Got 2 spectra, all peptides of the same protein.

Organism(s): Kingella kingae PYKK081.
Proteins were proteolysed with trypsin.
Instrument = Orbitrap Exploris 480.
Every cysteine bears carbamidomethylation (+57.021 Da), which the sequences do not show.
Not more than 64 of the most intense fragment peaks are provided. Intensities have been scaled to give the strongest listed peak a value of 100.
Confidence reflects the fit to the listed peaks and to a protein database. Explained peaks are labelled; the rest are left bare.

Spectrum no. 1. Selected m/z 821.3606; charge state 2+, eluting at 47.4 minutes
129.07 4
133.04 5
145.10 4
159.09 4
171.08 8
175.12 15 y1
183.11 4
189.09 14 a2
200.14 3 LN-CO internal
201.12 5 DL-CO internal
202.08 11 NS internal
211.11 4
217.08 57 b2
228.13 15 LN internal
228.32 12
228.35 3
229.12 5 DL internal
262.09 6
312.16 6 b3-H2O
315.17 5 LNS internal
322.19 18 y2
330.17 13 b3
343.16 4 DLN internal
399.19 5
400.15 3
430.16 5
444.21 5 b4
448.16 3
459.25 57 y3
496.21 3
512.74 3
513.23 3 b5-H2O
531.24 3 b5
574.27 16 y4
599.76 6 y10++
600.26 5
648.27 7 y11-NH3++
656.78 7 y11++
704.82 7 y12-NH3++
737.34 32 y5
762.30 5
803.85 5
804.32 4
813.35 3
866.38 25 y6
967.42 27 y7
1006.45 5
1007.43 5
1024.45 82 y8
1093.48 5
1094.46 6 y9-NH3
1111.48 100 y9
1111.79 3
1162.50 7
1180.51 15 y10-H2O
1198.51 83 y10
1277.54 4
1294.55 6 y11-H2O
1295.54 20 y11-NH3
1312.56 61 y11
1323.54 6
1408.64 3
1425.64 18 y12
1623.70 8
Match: TDLNSSGTEYDHFR
How sure: almost certain, 99%

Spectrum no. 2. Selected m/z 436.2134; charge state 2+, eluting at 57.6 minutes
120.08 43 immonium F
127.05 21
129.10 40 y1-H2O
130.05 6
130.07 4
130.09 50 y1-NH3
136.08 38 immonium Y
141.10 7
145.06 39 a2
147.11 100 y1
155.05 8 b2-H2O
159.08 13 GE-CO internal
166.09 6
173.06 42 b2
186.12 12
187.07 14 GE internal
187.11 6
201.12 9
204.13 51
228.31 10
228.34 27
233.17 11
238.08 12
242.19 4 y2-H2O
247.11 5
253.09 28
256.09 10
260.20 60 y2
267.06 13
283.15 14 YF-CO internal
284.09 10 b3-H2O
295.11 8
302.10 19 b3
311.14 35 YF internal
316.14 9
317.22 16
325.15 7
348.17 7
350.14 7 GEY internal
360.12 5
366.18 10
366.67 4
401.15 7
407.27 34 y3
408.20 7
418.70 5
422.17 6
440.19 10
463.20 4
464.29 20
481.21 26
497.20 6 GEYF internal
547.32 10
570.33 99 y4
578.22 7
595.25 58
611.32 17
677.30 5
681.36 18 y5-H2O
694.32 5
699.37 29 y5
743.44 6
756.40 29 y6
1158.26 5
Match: DGEYFIK
How sure: almost certain, 99%
Likely also present: HDLDNVM[+15.9949]FIGK (3+, m/z 435.55): 204.13 -> y2; 253.09 -> b2; 317.22 -> y3; 366.18 -> b3; 464.29 -> y4; 481.21 -> b4; 595.25 -> b5; 611.32 -> y5; 694.32 -> b6

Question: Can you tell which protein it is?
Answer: Tfp pilus assembly protein PilX (NCTC10529_01296, A0AAX2J3V8).

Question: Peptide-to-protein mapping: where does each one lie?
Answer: DGEYFIK (62-68), TDLNSSGTEYDHFR (165-178).

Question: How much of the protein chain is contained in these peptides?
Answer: Coverage by residue: 21 of 202 (10%).